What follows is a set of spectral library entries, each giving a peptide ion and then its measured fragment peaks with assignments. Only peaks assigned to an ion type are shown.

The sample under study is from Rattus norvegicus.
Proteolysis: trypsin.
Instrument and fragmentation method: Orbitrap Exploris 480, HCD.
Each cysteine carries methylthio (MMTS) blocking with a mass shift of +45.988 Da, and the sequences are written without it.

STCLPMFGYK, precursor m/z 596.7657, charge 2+
136.076|100 Imm-Y
742.357|99 y6
320.073|46 b3-18
120.081|32 Imm-F
1004.436|30 y8
189.087|25 b2
161.092|24 a2
171.076|19 b2-18
855.439|14 y7
514.267|14 y4
338.083|12 b3
147.112|10 y1
Posterior probability: 99%

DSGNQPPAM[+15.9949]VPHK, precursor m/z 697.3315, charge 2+
892.470|100 y8
828.470|25 y8-64
795.417|24 y7
502.182|23 b5
446.738|19 y8^2+
381.224|18 y3
374.131|18 b4
688.817|15 prec-17^2+
485.161|15 b5-17
512.255|8 int(PPAM[+15.9949]V)
242.077|8 b3-18
203.066|8 b2
356.121|7 b4-18
147.113|5 y1
300.130|5 int(GNQ)
243.108|4 int(NQ)
110.072|4 Imm-H
175.072|4 a2
484.181|4 b5-18
284.170|3 y2
599.244|3 b6
357.107|2 b4-17
480.300|2 y4
Posterior probability: 99%